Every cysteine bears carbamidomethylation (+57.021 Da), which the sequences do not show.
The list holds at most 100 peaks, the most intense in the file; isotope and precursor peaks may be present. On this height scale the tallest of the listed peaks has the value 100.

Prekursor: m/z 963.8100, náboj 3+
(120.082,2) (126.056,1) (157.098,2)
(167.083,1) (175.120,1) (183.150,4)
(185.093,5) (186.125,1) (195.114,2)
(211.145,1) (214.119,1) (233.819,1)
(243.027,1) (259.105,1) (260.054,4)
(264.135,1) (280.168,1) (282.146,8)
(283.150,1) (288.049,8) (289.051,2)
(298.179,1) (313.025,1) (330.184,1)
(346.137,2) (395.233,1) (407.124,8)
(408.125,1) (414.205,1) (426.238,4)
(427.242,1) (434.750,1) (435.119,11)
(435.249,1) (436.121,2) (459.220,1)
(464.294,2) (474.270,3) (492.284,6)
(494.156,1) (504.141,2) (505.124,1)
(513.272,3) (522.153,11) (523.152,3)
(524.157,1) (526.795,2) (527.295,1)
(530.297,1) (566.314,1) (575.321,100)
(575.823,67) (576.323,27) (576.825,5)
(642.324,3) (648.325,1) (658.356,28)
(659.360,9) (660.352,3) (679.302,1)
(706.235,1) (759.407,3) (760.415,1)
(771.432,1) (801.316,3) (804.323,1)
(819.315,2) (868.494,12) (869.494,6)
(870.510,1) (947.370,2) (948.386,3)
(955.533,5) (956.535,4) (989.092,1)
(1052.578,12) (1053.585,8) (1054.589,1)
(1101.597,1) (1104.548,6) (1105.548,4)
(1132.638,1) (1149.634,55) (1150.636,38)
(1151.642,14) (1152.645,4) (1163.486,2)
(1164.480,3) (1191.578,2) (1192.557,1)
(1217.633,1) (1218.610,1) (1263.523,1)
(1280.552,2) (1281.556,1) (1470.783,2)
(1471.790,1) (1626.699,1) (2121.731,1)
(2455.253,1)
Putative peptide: QCFSPSLQSFVSSN(+0.98)GLPPSPIPSPTTR
Confidence: 0.55
Other possibilities: Q(+0.98)CFSPSLQSFVSSNGLPPSPIPSPTTR, 0.25; QCFSPSLQ(+0.98)SFVSSNGLPPSPIPSPTTR, 0.10
Protein's organism: Homo sapiens; Observed mass: 2888.408 Da
What each peak is (first sequence): imm(F) at 120.082 | int SP-CO at 157.098 | int SP-H2O at 167.083 | y1 at 175.120 | int LP-CO at 183.150 | int SP at 185.093 | int PP at 195.114 | int LP at 211.145 | int PPS-H2O at 264.135 | int PSL-H2O at 280.168 | int PPS at 282.146 | int PPS M+1 at 283.150 | int PSL at 298.179 | int LPPS at 395.233 | y8-NH3++ at 426.238 | y8++ at 434.750 | y8++ M+1 at 435.249 | y4 at 474.270 | int PPSPI at 492.284 | int PSLQS at 513.272 | y10++ at 526.795 | y10++ M+1 at 527.295 | y11-H2O++ at 566.314 | y11++ at 575.321 | y11++ M+1 at 575.823 | y11++ M+2 at 576.323 | y11++ M+3 at 576.825 | y6 at 658.356 | y6 M+1 at 659.360 | y8 at 868.494 | y8 M+1 at 869.494 | y9 at 955.533 | y9 M+1 at 956.535 | y10 at 1052.578 | y10 M+1 at 1053.585 | y10 M+2 at 1054.589 | y11 at 1149.634 | y11 M+1 at 1150.636 | y11 M+2 at 1151.642 | y11 M+3 at 1152.645

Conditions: The material is from Homo sapiens. Digest: trypsin. Fragmentation | HCD.